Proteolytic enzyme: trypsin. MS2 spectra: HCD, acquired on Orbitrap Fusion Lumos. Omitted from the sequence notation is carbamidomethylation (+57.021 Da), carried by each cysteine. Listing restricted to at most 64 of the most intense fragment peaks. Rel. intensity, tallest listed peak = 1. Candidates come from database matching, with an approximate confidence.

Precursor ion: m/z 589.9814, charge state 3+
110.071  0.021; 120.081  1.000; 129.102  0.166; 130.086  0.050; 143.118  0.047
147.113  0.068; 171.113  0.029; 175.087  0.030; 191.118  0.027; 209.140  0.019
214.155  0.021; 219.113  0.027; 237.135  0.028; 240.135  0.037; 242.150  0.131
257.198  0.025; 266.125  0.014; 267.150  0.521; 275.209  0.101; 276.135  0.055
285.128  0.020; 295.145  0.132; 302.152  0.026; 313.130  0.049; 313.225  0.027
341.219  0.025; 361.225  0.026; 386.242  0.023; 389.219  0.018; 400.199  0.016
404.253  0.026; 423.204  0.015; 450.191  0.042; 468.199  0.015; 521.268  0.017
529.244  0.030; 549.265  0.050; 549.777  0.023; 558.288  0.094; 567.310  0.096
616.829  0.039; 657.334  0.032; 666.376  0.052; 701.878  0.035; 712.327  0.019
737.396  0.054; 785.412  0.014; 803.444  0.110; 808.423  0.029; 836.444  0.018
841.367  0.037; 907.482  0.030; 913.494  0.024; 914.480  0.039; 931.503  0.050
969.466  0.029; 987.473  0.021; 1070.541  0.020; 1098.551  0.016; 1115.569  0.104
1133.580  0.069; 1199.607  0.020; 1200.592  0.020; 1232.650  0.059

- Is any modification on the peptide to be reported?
  Yes. The peptide carries the following: oxidation on W7.

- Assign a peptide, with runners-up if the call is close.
  FFAGIVW(ox)QHVYEKK 90%

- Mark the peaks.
  y1 = 147.113, y2 = 275.209, y3 = 404.253, y4 = 567.310, y5 = 666.376, y6 = 803.444, y7 = 931.503, y8 = 1133.580, y9 = 1232.650, y9^2 = 616.829, y11^2 = 701.878, y12^2 = 737.396, b2 = 295.145, b4 = 423.204, y1-H2O = 129.102, y1-NH3 = 130.086, y2-H2O = 257.198, y3-H2O = 386.242, y7-H2O = 913.494, y7-NH3 = 914.480, y8-H2O = 1115.569, y8-H2O^2 = 558.288, a2 = 267.150, internal-GI-CO = 143.118, internal-GI = 171.113, internal-FA-CO = 191.118, internal-HV-CO = 209.140, internal-FA = 219.113, internal-HV = 237.135, internal-AGI = 242.150, internal-QH = 266.125, internal-FAG = 276.135, internal-VW(ox) = 302.152, internal-AGIV = 341.219, internal-FAGI = 389.219, internal-HVY = 400.199, internal-W(ox)QH = 468.199, internal-HVYE = 529.244, Imm-H = 110.071, Imm-F = 120.081

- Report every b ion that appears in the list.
  b2 and b4.

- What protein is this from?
  RAC-alpha serine/threonine-protein kinase (AKT1, P31749), residues 407 to 420.